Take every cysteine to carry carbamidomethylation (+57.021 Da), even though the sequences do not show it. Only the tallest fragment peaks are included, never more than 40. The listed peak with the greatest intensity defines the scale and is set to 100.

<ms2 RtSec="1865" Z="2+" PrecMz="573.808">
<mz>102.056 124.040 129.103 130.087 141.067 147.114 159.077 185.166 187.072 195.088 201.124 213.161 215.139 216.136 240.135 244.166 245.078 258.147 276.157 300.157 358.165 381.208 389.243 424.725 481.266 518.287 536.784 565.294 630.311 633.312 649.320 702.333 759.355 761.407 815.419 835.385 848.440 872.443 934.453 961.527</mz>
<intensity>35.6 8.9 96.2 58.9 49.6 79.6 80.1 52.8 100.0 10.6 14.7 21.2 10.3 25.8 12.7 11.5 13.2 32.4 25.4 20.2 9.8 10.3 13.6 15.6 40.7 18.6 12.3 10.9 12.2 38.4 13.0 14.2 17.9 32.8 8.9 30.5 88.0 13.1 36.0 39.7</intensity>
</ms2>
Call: LVVGETQGSEK - near certain
Modifications: none
Calculated monoisotopic mass: 1145.5928 Da
Matched intensity: 40%
Cleavages seen: 5 of 10
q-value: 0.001
Source protein: Endonuclease (CAALFM_C500280CA, Q5A4X9)
Neutral mass: 1145.601 Da
Order not fixed by the main ion series: L1-V2, G4-E5, T6-S9
Explained peaks: 147.114 [y1 +K], 276.157 [y2 +E], 649.320 [y6], 835.385 [y8 +GE], 934.453 [y9 +V], 213.161 [b2 +LV], 129.103 [y1-H2O], 130.087 [y1-NH3], 258.147 [y2-H2O], 185.166 [a2], 565.294 [precursor-NH3 2+], 102.056 [imm(E)]

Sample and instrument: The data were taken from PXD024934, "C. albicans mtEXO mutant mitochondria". Origin (species): Candida albicans. The study examines how loss of the main mitochondrial RNA-degrading complex (mtEXO) changes the mitochondrial proteome of Candida albicans. Proteins from mitochondria isolated from mutant and control strains were compared by LC-MS/MS. Sample conditions: material: isolated mitochondria; extract: FASP trypsin digest. Proteins were digested with trypsin. Fragment spectra were generated by HCD and measured on LTQ Orbitrap Elite.